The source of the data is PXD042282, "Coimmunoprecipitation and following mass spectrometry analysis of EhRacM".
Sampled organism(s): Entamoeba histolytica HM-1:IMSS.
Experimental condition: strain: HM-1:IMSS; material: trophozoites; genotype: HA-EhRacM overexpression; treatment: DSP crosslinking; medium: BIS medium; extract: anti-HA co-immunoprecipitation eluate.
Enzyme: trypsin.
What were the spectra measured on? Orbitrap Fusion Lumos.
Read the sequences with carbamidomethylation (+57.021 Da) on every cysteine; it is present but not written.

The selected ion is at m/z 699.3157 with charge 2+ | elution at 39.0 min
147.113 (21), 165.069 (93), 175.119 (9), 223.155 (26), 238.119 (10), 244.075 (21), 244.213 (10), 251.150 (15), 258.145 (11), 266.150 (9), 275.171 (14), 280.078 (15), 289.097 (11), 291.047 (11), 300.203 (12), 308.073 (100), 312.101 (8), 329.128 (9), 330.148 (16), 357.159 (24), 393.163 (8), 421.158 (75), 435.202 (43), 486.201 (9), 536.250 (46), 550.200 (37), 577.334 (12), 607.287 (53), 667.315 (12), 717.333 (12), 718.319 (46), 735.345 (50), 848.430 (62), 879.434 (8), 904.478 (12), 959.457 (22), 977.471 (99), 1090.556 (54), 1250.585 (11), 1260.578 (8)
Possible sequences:
1. M[+15.9949]CIEIQATCQK: almost certain, 99%
Bonds covered: 10 of 10
Organism: Entamoeba histolytica
Neutral mass: 1396.617 Da
Explained peaks:
147.113: y1
275.171: y2
435.202: y3
536.250: y4
607.287: y5
735.345: y6
848.430: y7
977.471: y8
1090.556: y9
1250.585: y10
308.073: b2
421.158: b3
550.200: b4
258.145: y2-NH3
717.333: y6-H2O
718.319: y6-NH3
959.457: y8-H2O
244.075: b2-CH4SO
357.159: b3-CH4SO
486.201: b4-CH4SO
280.078: a2
393.163: a3
667.315: precursor-CH4SO²⁺
289.097: CQ internal